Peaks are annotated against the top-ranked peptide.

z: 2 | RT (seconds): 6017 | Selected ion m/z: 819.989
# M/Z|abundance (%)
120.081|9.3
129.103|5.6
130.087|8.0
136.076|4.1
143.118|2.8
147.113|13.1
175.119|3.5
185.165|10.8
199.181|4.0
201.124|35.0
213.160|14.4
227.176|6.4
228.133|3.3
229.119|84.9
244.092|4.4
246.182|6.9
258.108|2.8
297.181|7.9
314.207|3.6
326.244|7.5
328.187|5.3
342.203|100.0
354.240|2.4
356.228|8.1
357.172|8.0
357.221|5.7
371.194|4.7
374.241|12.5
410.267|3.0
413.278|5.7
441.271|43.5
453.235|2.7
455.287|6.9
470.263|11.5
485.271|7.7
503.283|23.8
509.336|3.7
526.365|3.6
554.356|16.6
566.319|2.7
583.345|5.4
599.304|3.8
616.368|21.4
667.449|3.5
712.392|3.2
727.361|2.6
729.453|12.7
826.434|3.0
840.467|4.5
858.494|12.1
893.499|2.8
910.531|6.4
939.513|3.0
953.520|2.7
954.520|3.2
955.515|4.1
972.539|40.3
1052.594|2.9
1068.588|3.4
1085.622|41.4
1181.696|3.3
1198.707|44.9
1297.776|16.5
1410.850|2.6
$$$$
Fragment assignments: 147.113 y1 +K | 246.182 y2 +V | 374.241 y3 +Q | 503.283 y4 +E | 616.368 y5 +L | 729.453 y6 +I | 858.494 y7 +E | 972.539 y8 +N | 1085.622 y9 +L | 1198.707 y10 +L | 1297.776 y11 +V | 1410.850 y12 +L | 229.119 b2 +DL | 342.203 b3 +L | 441.271 b4 +V | 554.356 b5 +L | 910.531 b8 +LNE | 129.103 y1-H2O | 130.087 y1-NH3 | 356.228 y3-H2O | 485.271 y4-H2O | 954.520 y8-H2O | 955.515 y8-NH3 | 1068.588 y9-NH3 | 893.499 b8-NH3 | 201.124 a2 | 314.207 a3 | 413.278 a4 | 526.365 a5 | 185.165 internal-LV-CO | 199.181 internal-LL-CO | 213.160 internal-LV | 227.176 internal-LL | 228.133 internal-LN | 244.092 internal-NE | 258.108 internal-EQ | 326.244 internal-LLV | 371.194 internal-LEQ | 470.263 internal-LLNE
Leading candidate: DLLVLLNEILEQVK
Confidence: firm
Next best: none close
Molecular formula: C75H131N17O23 | Calculated monoisotopic mass: 1637.9604 Da | Matched intensity: 86% | Cleavages seen: 12 of 13 | From protein: Condensin complex subunit 3 (NCAPG, Q9BPX3) | Residues: 866-879 | Protein's organism: Homo sapiens | Observed mass: 1637.963 Da | Order not fixed by the main ion series: D1-L2

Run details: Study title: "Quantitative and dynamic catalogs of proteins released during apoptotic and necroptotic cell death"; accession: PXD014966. Sample species: Homo sapiens. Conditions of this sample: time: 3 h; method: label-free. Digestion of the proteins employed trypsin. MS/MS fragmentation: HCD.